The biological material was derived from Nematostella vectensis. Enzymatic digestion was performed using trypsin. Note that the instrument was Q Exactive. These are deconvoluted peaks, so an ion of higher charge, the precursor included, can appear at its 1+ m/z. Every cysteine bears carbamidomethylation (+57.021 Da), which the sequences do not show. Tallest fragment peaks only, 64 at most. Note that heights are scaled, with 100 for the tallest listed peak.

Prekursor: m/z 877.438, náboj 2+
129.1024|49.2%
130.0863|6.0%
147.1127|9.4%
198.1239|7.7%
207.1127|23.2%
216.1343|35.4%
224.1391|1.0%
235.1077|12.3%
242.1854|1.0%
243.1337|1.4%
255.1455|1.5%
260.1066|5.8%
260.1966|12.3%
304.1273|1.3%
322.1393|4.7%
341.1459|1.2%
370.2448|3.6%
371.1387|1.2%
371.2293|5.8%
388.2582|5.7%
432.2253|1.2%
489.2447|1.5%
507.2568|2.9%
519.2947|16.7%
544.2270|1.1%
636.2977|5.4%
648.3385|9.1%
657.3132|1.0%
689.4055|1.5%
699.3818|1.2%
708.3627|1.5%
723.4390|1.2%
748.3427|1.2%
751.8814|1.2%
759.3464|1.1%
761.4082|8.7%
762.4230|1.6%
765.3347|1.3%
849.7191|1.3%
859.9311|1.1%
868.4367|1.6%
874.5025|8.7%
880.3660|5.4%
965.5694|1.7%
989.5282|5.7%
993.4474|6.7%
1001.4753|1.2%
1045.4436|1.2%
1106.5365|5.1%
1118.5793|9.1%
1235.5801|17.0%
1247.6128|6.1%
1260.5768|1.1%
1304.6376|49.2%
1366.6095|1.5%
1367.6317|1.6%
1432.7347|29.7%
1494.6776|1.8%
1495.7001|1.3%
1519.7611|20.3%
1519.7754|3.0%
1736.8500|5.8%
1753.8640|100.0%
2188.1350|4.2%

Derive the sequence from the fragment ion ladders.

Neutral mass 1752.861 Da (precursor m/z 877.438, 2+).

y series read C-terminus first; origin at water plus a proton (19.018):
y1 147.1127: +128.0949 = K
y2 260.1966: +113.0839 = L/I
y3 388.2582: +128.0616 = Q
y4 519.2947: +131.0365 = M
y5 648.3385: +129.0438 = E
y7 874.5025: +226.1640 = maybe L/I + L/I
y8 989.5282: +115.0257 = D
y9 1118.5793: +129.0511 = E
y10 1247.6128: +129.0335 = E
y11 1304.6376: +57.0248 = G
y12 1432.7347: +128.0971 = K
y13 1519.7611: +87.0264 = S
From the last y ion up to MH+: 234.11 = a mass that would fit A + Y, or F + S, or H + P

b ladder as read from the N-terminus, with a proton (1.007) as the base:
b2 235.1077: +234.1004 = a mass that would fit A + Y, or F + S, or H + P
b3 322.1393: +87.0316 = S
b5 507.2568: +185.1175 = a mass that would fit G + K
b6 636.2977: +129.0409 = E
b7 765.3347: +129.0370 = E
b8 880.3660: +115.0313 = D
b9 993.4474: +113.0814 = L/I
b10 1106.5365: +113.0891 = L/I
b11 1235.5801: +129.0436 = E
b12 1366.6095: +131.0294 = M
b13 1494.6776: +128.0681 = Q
Delta (MH+ - H2O - last b): 241.18 = a mass that would fit K + L/I

Partial sequence: (234.1004 Da)SKGEEDLLEMQLK. Each L may be isoleucine.

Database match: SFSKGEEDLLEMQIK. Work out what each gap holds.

234.1004: SF, 234.100 by calculation
Its calculated mass is 1752.860 Da, and the precursor gives 1752.861.

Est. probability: 99%
Peaks accounted for:
1753.8640	p
129.1024	y1-H2O
1304.6376	y11
216.1343	internal SK
1432.7347	y12
207.1127	a2
1519.7611	y13
1235.5801	b11
519.2947	y4
235.1077	b2
260.1966	y2
147.1127	y1
648.3385	y5
1118.5793	y9
874.5025	y7
198.1239	internal SK-H2O
993.4474	b9
1247.6128	y10
130.0863	y1-NH3
371.2293	y3-NH3
260.1066	internal MQ
989.5282	y8
388.2582	y3
636.2977	b6
880.3660	b8
1106.5365	b10
322.1393	b3
370.2448	y3-H2O
507.2568	b5
1494.6776	b13
868.4367	p-H2O++
489.2447	b5-H2O
1366.6095	b12
708.3627	y12-NH3++
243.1337	internal LE
304.1273	b3-H2O
765.3347	b7
432.2253	b4-H2O
751.8814	y13-NH3++
242.1854	y2-H2O